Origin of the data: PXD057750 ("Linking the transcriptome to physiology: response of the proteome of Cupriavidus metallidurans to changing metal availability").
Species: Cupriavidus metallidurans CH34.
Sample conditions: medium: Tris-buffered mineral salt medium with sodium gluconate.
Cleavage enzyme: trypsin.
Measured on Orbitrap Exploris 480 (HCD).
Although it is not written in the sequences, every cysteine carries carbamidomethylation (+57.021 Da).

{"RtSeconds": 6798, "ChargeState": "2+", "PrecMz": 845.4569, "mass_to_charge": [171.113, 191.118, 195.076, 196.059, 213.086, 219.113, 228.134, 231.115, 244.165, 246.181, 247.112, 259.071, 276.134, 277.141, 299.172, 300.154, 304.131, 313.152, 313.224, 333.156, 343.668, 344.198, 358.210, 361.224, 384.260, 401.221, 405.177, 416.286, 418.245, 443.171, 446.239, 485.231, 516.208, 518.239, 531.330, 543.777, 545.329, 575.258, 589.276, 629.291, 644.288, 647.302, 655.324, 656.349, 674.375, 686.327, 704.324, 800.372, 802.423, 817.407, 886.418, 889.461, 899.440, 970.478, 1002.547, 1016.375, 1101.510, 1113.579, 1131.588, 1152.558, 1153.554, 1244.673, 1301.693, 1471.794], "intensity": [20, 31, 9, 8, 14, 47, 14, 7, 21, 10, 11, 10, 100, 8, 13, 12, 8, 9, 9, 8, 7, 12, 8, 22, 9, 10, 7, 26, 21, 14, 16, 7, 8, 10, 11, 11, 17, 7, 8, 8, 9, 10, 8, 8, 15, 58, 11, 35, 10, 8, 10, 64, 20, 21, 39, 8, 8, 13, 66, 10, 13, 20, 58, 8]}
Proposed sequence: FAGLGIEISQEEGLVK
Chance of being right: 99%
PTMs: none; Formula: C76H124N18O25; Theoretical neutral mass: 1688.8985 Da; Error: +0.4 ppm; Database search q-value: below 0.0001; Measured neutral mass: 1688.899 Da; Order taken from the database: F1-A2, G13-L14, V15-K16
Peak labels: {"y2": 246.181, "y4": 416.286, "y5": 545.329, "y6": 674.375, "y7": 802.423, "y8": 889.461, "y9": 1002.547, "y10": 1131.588, "y11": 1244.673, "y12": 1301.693, "y14": 1471.794, "b2": 219.113, "b3": 276.134, "b5": 446.239, "y10-H2O": 1113.579, "a2": 191.118, "a5": 418.245, "int(GL)": 171.113, "int(GLG)": 228.134, "int(AGLG)": 299.172, "int(GIE)": 300.154}
Looks chimeric with: AAPDGYTIGISTVSTMAVNPACNPK, charge 3, m/z 845.75; its peaks: y2 244.165, y3 358.210, y4 518.239, y5 589.276, y6 686.327, y7 800.372, y8 899.440, y9 970.478, y10 1101.510